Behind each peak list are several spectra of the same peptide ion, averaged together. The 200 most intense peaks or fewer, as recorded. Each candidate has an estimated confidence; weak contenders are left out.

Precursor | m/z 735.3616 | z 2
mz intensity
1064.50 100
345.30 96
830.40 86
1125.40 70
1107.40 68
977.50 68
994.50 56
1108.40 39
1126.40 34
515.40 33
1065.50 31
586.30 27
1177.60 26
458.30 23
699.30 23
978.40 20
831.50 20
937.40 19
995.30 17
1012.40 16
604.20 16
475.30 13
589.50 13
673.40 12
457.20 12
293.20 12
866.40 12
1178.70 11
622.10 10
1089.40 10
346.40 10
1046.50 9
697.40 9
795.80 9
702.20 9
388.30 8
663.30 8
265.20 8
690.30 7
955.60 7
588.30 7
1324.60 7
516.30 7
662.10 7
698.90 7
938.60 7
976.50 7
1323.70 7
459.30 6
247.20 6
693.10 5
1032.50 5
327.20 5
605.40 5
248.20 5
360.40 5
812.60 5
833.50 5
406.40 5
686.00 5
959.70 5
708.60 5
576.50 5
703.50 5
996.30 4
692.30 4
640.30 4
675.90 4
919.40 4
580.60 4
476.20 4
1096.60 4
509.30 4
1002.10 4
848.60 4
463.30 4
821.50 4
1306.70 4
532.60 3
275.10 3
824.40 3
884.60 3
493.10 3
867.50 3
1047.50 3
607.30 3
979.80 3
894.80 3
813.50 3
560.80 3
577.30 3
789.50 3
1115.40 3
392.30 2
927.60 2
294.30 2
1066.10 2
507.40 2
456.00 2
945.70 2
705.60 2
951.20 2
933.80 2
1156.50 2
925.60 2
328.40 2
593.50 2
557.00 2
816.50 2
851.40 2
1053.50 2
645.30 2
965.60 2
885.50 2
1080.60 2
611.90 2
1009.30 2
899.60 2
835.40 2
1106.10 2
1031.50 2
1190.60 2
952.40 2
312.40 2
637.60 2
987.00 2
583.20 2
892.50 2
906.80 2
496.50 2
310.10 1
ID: EYLSFDEAGLPTK (0.99)
Modifications: none
Chemical formula: C67H100N14O23
Calculated monoisotopic mass: 1468.7086 Da
Explained intensity: 65%
Bonds covered: 8 of 12
Taxon: Schizosaccharomyces pombe
Order not shown by the fragments: E1-Y2, D6-E7, P11-K13
Peaks accounted for: 265.20: a2 | 275.10: b2-H2O | 293.20: b2 | 327.20: y3-H2O | 345.30: y3 | 458.30: y4 | 459.30: y4 13C | 475.30: b4-H2O | 515.40: y5 | 516.30: y5 13C | 586.30: y6 | 589.50: y11 2+ | 640.30: b5 | 697.40: y7-H2O | 830.40: y8 | 831.50: y8 13C | 866.40: b7-H2O | 867.50: b7-H2O 13C | 937.40: b8-H2O | 938.60: b8-H2O 13C | 977.50: y9 | 978.40: y9 13C | 1012.40: b9 | 1046.50: y10-H2O | 1064.50: y10 | 1065.50: y10 13C | 1107.40: b10-H2O | 1108.40: b10-H2O 13C | 1125.40: b10 | 1126.40: b10 13C | 1177.60: y11 | 1178.70: y11 13C

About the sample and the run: The sample was taken from Schizosaccharomyces pombe. MS2 fragmentation method: CID. MS2 resolution: low (0.5 m/z tolerance).